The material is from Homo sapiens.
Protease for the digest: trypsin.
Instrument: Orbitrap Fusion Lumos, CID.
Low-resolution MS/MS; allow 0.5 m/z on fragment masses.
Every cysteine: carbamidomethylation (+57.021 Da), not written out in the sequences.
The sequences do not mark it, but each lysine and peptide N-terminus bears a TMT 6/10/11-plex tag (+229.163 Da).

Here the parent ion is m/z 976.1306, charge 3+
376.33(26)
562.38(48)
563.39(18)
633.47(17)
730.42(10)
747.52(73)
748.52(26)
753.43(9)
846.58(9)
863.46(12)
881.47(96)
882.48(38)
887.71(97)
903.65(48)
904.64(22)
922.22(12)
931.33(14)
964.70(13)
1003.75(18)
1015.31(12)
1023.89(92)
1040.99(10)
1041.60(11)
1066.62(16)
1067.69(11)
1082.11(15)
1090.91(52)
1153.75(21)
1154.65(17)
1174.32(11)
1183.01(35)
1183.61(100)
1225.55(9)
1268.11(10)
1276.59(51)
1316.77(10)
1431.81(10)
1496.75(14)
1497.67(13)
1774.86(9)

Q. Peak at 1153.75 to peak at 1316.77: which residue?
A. With a residue mass of 163.06, tyrosine (Y) matches the gap of 163.02.

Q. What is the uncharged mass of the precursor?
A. Multiplying (m/z − 1.00728) by 3 gives a neutral mass of 2925.370 Da.

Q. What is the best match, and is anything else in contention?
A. DSM[Oxidation]SSQPSCTGLNYSYGVNAWK
Assignment confidence: almost certain, 99%

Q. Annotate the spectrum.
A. 376.33 is y1; 562.38 is y2; 563.39 is y2 13C; 633.47 is y3; 730.42 is y4-NH3; 747.52 is y4; 748.52 is y4 13C; 753.43 is b5; 846.58 is y5; 863.46 is b6-H2O; 881.47 is b6; 882.48 is b6 13C; 887.71 is b14++; 903.65 is y6; 904.64 is y6 13C; 922.22 is b15-H2O++; 931.33 is b15++ or y14++; 1003.75 is b16-H2O++; 1023.89 is y16++; 1040.99 is b17++; 1066.62 is y7; 1067.69 is y7 13C; 1090.91 is b18++; 1153.75 is y8; 1154.65 is y8 13C; 1183.01 is b20++; 1225.55 is b9; 1316.77 is y9; 1496.75 is b12; 1497.67 is b12 13C

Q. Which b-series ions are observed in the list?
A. b5, b6, b9, b12, b14, b17, b18 and b20.

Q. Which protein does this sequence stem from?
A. Zinc finger MYM-type protein 3 (ZMYM3, Q14202), residues 1051 to 1072.

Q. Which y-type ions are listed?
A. y1, y2, y3, y4, y5, y6, y7, y8, y9 and y16.